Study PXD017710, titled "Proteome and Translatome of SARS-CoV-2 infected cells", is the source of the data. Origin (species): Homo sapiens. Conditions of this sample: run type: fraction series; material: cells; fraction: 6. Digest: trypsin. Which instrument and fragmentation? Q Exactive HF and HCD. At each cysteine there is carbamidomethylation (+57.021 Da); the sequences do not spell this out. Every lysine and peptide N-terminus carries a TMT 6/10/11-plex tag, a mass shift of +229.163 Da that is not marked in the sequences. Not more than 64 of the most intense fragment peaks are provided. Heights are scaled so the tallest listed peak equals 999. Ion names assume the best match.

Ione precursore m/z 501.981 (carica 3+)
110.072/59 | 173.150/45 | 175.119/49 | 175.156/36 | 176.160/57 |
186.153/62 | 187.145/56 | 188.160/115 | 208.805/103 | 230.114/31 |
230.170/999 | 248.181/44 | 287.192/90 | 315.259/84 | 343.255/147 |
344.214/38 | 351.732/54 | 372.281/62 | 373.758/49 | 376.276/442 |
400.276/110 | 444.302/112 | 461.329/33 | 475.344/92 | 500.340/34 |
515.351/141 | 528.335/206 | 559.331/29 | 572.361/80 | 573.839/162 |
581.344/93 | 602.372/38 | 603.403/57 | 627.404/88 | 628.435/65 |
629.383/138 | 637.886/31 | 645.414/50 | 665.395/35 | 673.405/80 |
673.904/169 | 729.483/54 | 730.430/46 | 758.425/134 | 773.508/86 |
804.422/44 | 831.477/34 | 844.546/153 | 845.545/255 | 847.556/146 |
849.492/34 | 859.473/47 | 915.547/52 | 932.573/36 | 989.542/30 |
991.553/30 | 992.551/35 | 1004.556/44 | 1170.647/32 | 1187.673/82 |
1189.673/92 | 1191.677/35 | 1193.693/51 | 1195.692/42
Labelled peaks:
cleaved tag	230.170
a1	315.259
b1	343.255
y4++	373.758
y1	376.276
b2	444.302
y2-NH3	515.351
b3	572.361
y8++	581.344
y3-NH3	628.435
b4	629.383
y4-NH3	729.483
a5	730.430
b5	758.425
a6	831.477
b6	859.473
y6-NH3	915.547
y6	932.573
Candidates:
  LTQGETLRK	99%
PTMs: only the fixed ones
Chemical formula: C60[13C]8H120N16[15N]2O19
Monoisotopic mass: 1502.9186 Da
Protein match: Delta(24)-sterol reductase (DHCR24, Q15392)
Species: Homo sapiens
Order taken from the database: L7-R8